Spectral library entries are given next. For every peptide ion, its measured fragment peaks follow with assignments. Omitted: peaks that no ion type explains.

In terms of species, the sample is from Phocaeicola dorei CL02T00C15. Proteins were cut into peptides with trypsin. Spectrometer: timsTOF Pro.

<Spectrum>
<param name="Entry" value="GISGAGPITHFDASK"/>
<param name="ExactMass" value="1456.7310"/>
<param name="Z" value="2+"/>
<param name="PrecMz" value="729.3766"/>
<mz>386.203 415.230 420.209 425.207 443.226 508.265 536.776 567.271 568.278 572.299 600.807 635.356 635.810 644.320 653.359 656.313 692.357 700.871 704.337 720.368 805.377 1015.515 1072.546 1200.609</mz>
<rel>8 17 15 5 15 12 59 12 21 20 37 7 5 100 6 5 9 5 27 26 22 28 22 5</rel>
<annotation>"b(5)" "a(6)" "y(4)" "b(6)-H2O" "b(6)" "y(9)²⁺" "y(10)²⁺" "y(5)" "b(12)-H2O²⁺" "y(11)²⁺" "y(12)²⁺" "b(8)-H2O" "y(13)-NH3²⁺" "y(13)²⁺" "b(8)" "b(14)²⁺" "y(14)-NH3²⁺" "y(14)²⁺" "y(6)" "precursor-H2O²⁺" "y(7)" "y(9)" "y(10)" "y(12)"</annotation>
</Spectrum>
Conf.: almost certain